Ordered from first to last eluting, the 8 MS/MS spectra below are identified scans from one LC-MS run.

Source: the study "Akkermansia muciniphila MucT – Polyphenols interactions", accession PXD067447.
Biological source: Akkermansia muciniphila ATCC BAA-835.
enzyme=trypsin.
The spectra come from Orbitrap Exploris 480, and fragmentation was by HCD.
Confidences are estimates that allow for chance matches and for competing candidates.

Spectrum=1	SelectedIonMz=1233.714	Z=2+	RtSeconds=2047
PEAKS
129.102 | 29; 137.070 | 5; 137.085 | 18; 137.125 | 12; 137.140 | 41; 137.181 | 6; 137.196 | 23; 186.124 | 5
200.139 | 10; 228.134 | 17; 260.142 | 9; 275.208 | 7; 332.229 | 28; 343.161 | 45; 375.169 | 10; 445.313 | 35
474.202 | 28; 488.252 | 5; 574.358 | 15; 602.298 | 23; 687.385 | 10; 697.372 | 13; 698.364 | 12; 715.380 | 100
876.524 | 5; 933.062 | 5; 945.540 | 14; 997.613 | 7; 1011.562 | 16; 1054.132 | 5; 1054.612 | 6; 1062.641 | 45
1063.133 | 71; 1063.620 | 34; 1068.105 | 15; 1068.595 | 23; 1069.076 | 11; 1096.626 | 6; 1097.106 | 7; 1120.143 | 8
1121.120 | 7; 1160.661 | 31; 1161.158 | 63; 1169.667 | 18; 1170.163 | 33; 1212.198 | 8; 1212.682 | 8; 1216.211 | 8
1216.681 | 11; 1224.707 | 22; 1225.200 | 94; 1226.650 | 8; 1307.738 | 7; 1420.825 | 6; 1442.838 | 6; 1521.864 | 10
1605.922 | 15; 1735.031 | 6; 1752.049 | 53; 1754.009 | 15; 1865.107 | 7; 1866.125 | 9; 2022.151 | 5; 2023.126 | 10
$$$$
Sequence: NIDMKIPLVVRLEGTNVEIGKK, near certain, 99%
Bonds covered: 12 of 21; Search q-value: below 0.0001; Observed mass: 2465.413 Da
Annotated peaks: {"y1-H2O": 129.102, "GK internal": 186.124, "a2": 200.139, "b2": 228.134, "MK internal": 260.142, "y2": 275.208, "y3": 332.229, "b3": 343.161, "DMK internal": 375.169, "y4": 445.313, "b4": 474.202, "IDMK internal": 488.252, "y5": 574.358, "b5": 602.298, "a6": 687.385, "b6-H2O": 697.372, "b6-NH3": 698.364, "b6": 715.380, "y16^2": 876.524, "y17^2": 933.062, "y9": 945.540, "b18^2": 1011.562, "y19-NH3^2": 1054.132, "y19^2": 1062.641, "b19^2": 1068.105, "b20^2": 1096.626, "y20^2": 1120.143, "b21^2": 1160.661, "b21^2 M+1": 1161.158, "y11-H2O": 1169.667, "p-H2O^2": 1224.707, "p-NH3^2": 1225.200, "y13": 1442.838, "b13": 1521.864, "y16-NH3": 1735.031, "y16": 1752.049, "y17": 1865.107, "y17 M+1": 1866.125}

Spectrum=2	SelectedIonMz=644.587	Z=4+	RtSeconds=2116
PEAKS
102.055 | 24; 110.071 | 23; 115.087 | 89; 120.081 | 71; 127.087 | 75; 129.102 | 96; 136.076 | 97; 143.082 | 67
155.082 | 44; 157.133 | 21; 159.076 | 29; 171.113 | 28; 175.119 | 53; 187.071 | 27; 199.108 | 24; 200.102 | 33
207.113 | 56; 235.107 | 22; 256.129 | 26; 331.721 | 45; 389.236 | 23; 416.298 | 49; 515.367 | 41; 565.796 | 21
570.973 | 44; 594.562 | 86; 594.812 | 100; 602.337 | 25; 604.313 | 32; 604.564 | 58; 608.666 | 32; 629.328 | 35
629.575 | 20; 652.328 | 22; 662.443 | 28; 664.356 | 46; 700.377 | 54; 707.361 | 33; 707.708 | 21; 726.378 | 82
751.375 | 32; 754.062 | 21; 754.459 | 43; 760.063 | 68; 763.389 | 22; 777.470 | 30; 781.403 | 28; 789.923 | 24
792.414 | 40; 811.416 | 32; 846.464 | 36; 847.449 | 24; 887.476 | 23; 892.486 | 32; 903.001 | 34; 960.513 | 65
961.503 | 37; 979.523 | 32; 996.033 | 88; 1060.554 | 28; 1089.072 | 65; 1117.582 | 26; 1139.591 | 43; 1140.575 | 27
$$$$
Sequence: AAGPTGEADIIRSLNESDDFVLKR at M+1, very likely, 90%
Bonds covered: 17 of 23; Observed mass: 2574.319 Da (M+1 peak)
Annotated peaks: {"immonium E": 102.055, "a2": 115.087, "immonium F": 120.081, "GP-CO internal": 127.087, "b2": 143.082, "GP internal": 155.082, "TG internal": 159.076, "PT-CO internal": 171.113, "y1": 175.119, "GE internal": 187.071, "PT internal": 199.108, "b3": 200.102, "GPT internal": 256.129, "y5^2": 331.721, "y6^2": 389.236, "y3": 416.298, "y4": 515.367, "y21^4": 594.562, "y21^4 M+1": 594.812, "y15^3": 602.337, "y5": 662.443, "y17^3": 664.356, "y19^3": 726.378, "y20^3": 760.063, "y6": 777.470, "y13-NH3^2": 781.403, "y13^2": 789.923, "y21^3": 792.414, "y22^3": 811.416, "y14^2": 846.464, "y7": 892.486, "y15^2": 903.001, "y16^2": 960.513, "y8-H2O": 961.503, "y8": 979.523, "y17^2": 996.033, "y18^2": 1060.554, "y19^2": 1089.072, "y20^2": 1139.591}

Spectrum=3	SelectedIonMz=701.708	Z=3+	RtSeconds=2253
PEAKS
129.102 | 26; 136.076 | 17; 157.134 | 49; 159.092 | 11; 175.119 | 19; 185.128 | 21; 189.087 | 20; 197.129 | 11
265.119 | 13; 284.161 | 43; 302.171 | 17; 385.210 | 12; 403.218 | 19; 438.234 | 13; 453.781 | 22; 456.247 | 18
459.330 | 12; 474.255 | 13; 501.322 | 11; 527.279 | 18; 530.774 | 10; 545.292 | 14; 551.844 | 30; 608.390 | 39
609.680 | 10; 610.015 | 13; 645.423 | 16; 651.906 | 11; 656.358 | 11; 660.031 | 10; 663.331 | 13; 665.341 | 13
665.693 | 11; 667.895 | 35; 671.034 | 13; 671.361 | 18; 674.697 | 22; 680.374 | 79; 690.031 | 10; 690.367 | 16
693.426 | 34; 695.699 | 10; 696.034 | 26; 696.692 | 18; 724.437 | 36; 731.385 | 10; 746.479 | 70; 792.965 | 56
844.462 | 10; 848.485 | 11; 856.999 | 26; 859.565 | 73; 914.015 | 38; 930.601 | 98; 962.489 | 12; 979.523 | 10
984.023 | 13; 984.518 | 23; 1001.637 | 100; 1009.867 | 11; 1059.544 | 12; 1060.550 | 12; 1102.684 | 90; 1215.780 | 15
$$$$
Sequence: M[Oxidation]ENQHLSLLDRVYTVLR, very likely, 90%
Bonds covered: 7 of 16; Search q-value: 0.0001; Observed mass: 2102.102 Da
Annotated peaks: {"immonium Y": 136.076, "y1": 175.119, "y7^2": 453.781, "y15^3": 609.680, "y15^3 M+1": 610.015, "y11^2": 667.895, "p-CH4SO^3": 680.374, "p-H2O^3": 695.699, "p-NH3^3": 696.034, "y12^2": 724.437, "y13^2": 792.965, "y14-NH3^2": 848.485, "y14^2": 856.999, "y15^2": 914.015}
Looks chimeric with: TSLTAAITSVLAKK, charge 2, m/z 702.43; its peaks: b2 189.087, b3 302.171, b4 403.218, y4 459.330, b5 474.255, b6 545.292, y7 746.479, y8 859.565, y9 930.601, y10 1001.637, y11 1102.684

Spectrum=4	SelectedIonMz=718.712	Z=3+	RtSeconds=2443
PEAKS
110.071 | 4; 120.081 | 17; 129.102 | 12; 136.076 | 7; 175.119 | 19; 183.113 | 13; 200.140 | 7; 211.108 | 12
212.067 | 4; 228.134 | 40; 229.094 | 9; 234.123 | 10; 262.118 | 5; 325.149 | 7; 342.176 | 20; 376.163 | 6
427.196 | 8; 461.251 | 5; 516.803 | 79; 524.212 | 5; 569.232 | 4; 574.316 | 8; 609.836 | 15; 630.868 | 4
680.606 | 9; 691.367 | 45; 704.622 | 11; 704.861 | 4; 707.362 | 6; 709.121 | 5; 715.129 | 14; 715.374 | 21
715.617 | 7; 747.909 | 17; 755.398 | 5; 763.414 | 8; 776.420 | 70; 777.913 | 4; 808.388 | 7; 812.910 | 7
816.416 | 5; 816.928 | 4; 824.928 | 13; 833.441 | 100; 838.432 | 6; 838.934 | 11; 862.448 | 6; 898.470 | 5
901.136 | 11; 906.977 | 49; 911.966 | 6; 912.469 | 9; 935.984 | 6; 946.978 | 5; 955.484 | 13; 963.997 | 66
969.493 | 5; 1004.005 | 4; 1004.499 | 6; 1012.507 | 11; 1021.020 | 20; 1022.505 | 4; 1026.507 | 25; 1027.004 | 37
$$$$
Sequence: LNNFNGLYADLRGTTLCLR, near certain, 99%
Bonds covered: 12 of 18; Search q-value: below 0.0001; Observed mass: 2153.114 Da
Annotated peaks: {"immonium F": 120.081, "immonium Y": 136.076, "y1": 175.119, "a2": 200.140, "b2-NH3": 211.108, "b2": 228.134, "NN internal": 229.094, "NF-CO internal": 234.123, "NF internal": 262.118, "b3-NH3": 325.149, "b3": 342.176, "NNF internal": 376.163, "y9^2": 516.803, "y10^2": 574.316, "y11^2": 609.836, "y12^2": 691.367, "y13^2": 747.909, "y7": 763.414, "y14^2": 776.420, "y15-NH3^2": 824.928, "y15^2": 833.441, "y16-NH3^2": 898.470, "y16^2": 906.977, "y17-NH3^2": 955.484, "y17^2": 963.997, "y18-NH3^2": 1012.507, "y18^2": 1021.020}

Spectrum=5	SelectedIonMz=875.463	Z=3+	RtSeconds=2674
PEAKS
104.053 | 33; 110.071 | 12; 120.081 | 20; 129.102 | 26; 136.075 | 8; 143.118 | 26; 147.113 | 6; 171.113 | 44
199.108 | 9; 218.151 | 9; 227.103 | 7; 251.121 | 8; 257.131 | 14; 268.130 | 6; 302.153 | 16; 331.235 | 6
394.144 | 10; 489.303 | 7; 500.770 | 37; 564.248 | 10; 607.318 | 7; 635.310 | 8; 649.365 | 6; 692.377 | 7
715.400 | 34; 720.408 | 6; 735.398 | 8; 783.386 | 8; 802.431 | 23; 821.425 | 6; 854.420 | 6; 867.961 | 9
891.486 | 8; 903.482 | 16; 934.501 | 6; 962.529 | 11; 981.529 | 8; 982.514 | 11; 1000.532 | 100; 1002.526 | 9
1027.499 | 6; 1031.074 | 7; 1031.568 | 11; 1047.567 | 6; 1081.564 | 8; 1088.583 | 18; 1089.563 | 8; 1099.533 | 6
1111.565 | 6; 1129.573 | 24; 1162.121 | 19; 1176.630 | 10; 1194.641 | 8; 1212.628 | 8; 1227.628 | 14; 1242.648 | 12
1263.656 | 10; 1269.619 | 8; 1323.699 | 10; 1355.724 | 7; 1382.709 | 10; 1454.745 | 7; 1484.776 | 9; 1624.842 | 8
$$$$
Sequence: VAMFDVAGVHIELLEPTSPESAIAK, near certain, 99%
Bonds covered: 19 of 24; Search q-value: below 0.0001; Observed mass: 2623.367 Da
Annotated peaks: {"immonium M": 104.053, "immonium H": 110.071, "immonium F": 120.081, "y1-H2O": 129.102, "a2": 143.118, "y1": 147.113, "b2": 171.113, "PT internal": 199.108, "y2": 218.151, "EP internal": 227.103, "b3": 302.153, "y3": 331.235, "MFD internal": 394.144, "y5": 489.303, "y10^2": 500.770, "b5": 564.248, "b12^2": 635.310, "y7": 715.400, "y8": 802.431, "y16^2": 867.961, "y9": 903.482, "y19^2": 981.529, "y10-H2O": 982.514, "y10": 1000.532, "b10": 1027.499, "y20^2": 1031.074, "y20^2 M+1": 1031.568, "y21^2": 1088.583, "y11-H2O": 1111.565, "y11": 1129.573, "y22^2": 1162.121, "y23^2": 1227.628, "y12": 1242.648, "b12": 1269.619, "y13": 1355.724, "b13": 1382.709, "y14": 1484.776, "b15": 1624.842}

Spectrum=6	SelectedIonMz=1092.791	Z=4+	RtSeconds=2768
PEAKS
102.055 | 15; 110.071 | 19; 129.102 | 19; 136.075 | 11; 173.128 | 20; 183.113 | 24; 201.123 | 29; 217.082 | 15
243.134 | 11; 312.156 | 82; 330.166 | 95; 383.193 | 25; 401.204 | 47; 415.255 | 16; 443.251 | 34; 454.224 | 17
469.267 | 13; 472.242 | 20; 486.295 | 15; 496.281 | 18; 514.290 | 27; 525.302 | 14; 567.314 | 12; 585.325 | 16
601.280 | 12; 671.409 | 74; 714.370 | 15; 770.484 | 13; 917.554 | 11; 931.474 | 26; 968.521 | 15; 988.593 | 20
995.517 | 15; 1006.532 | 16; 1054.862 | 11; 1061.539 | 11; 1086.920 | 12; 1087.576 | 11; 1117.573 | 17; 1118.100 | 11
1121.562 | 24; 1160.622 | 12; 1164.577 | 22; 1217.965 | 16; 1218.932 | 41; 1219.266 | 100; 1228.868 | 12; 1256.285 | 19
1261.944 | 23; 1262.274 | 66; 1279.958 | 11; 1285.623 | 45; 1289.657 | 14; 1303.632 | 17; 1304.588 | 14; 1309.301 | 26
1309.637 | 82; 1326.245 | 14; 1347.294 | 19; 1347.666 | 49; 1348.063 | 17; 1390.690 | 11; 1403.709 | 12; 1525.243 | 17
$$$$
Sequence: LSELAAEYESLLNELSEEDKDKPFVNDEGDAFVPKEVAK, near certain, 99%
Bonds covered: 19 of 38; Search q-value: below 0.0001; Observed mass: 4367.135 Da
Annotated peaks: {"immonium E": 102.055, "y1-H2O": 129.102, "immonium Y": 136.075, "a2": 173.128, "b2-H2O": 183.113, "b2": 201.123, "SE internal": 217.082, "EL internal": 243.134, "b3-H2O": 312.156, "b3": 330.166, "SELA internal": 401.204, "a4": 415.255, "b4": 443.251, "a5": 486.295, "b5-H2O": 496.281, "b5": 514.290, "PKEVA internal": 525.302, "b6-H2O": 567.314, "b6": 585.325, "y6": 671.409, "b7": 714.370, "y7": 770.484, "y8": 917.554, "y17^2": 931.474, "y9": 988.593, "y18^2": 995.517, "y28^3": 1054.862, "y30^3": 1121.562, "y11": 1160.622, "y31^3": 1164.577, "y32^3": 1218.932, "y32^3 M+1": 1219.266, "y33^3": 1261.944, "y33^3 M+1": 1262.274, "y34^3": 1285.623, "y23^2": 1303.632, "y35^3": 1309.301, "y35^3 M+1": 1309.637, "y25^2": 1403.709, "y27^2": 1525.243}

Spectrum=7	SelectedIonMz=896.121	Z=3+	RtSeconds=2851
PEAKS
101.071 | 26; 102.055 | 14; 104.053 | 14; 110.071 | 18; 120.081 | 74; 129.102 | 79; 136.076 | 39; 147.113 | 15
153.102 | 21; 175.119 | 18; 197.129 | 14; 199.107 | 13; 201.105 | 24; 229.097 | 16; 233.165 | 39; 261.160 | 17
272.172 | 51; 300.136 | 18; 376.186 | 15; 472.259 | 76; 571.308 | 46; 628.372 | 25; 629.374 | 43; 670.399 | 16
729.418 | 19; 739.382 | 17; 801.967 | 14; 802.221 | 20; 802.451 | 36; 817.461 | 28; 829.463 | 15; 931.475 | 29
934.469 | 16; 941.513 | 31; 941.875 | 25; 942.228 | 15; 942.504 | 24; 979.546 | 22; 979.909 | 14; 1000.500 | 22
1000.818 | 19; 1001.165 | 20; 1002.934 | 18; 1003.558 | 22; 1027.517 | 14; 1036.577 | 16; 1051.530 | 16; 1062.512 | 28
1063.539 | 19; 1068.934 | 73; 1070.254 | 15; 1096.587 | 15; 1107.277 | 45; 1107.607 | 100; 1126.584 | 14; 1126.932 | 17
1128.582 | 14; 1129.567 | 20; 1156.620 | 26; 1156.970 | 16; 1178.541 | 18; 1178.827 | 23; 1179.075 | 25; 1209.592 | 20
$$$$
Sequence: VPFLNVFPSQANYFMCEVKPPMK, very likely, 90%
Bonds covered: 8 of 22; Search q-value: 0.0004; Observed mass: 2685.341 Da
Annotated peaks: {"immonium Q": 101.071, "immonium E": 102.055, "immonium M": 104.053, "immonium F": 120.081, "y1-H2O": 129.102, "immonium Y": 136.076, "y1": 147.113, "b2": 197.129, "y4": 472.259, "b6": 670.399, "b7": 817.461, "y8": 931.475, "y9": 1062.512, "y10": 1209.592}

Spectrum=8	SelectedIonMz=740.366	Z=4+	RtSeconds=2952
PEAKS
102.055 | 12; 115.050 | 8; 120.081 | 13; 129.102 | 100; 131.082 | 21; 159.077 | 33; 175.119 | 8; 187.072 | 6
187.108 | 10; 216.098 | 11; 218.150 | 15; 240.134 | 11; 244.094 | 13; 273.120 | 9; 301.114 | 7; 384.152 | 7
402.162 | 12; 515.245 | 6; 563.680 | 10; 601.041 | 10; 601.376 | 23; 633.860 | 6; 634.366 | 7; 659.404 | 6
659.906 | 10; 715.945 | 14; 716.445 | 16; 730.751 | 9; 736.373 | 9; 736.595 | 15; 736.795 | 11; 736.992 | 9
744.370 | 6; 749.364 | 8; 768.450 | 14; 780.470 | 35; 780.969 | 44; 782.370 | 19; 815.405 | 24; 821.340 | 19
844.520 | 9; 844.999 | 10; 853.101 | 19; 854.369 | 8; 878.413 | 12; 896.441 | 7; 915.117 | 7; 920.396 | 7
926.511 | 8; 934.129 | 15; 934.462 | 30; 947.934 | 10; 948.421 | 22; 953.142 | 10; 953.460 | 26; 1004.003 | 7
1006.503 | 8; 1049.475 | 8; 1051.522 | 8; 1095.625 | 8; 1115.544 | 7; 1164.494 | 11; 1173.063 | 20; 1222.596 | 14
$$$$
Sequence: TGGGELVDELESRGYEFLKETETAEKA, near certain, 99%
Bonds covered: 12 of 26; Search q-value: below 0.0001; Observed mass: 2957.435 Da
Annotated peaks: {"immonium E": 102.055, "immonium F": 120.081, "a2": 131.082, "b2": 159.077, "b3": 216.098, "y2": 218.150, "GGE internal": 244.094, "b4": 273.120, "GGGE internal": 301.114, "b5-H2O": 384.152, "b5": 402.162, "b6": 515.245, "y7": 749.364, "b15^2": 782.370, "y21^3": 815.405, "y22^3": 853.101, "y8": 878.413, "y24^3": 915.117, "y25^3": 934.129, "y25^3 M+1": 934.462, "b10-H2O": 953.460, "y9": 1006.503, "y19^2": 1115.544, "y20^2": 1173.063, "y21^2": 1222.596}